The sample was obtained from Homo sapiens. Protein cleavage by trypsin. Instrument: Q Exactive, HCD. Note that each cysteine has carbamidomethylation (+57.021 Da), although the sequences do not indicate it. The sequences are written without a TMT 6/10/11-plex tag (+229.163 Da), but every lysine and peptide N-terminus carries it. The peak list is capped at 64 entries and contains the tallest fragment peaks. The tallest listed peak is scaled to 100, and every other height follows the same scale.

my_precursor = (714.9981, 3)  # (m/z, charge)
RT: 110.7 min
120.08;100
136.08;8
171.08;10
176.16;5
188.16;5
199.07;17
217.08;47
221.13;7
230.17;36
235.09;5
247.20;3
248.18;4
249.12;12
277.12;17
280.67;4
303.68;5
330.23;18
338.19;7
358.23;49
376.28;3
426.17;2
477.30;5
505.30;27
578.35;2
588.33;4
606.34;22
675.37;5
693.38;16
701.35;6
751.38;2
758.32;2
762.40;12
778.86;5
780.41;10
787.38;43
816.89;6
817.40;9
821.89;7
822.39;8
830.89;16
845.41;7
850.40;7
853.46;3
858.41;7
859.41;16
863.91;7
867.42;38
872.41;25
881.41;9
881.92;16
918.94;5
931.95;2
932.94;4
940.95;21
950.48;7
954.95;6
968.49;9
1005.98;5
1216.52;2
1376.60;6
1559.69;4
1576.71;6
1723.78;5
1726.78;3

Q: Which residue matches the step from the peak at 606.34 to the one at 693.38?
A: The gap amounts to 87.04; the matching residue is serine (S) at residue mass 87.03.

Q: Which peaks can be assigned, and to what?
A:
y2: 235.09
b1: 358.23
b2: 505.30
b3: 606.34
b4: 693.38
b5: 780.41
b7: 968.49
b10^2+: 701.35
b12^2+: 787.38
b13^2+: 830.89
b14^2+: 881.41
b15^2+: 954.95
y2-H2O: 217.08
b3-H2O: 588.33
b4-H2O: 675.37
b5-H2O: 762.40
b7-H2O: 950.48
b12-NH3^2+: 778.86
b13-H2O^2+: 821.89
b14-H2O^2+: 872.41
a1: 330.23
a2: 477.30
a3: 578.35
internal FT-CO: 221.13
internal FT: 249.12
internal FE: 277.12
imm(F): 120.08
imm(Y): 136.08
tag ion: 230.17
b13-H2O^2+ isotope: 822.39
b14^2+ isotope: 881.92

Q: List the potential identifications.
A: QFTSSTSYNRGDSTFES 0.99

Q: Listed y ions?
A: y2.

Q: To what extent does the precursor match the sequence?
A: m/z calculated: 714.9974. Resulting error: +0.9 ppm.

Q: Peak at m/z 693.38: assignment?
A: The ion b4 gives the peak at m/z 693.38; it corresponds to the first 4 residues (QFTS), charge 1+.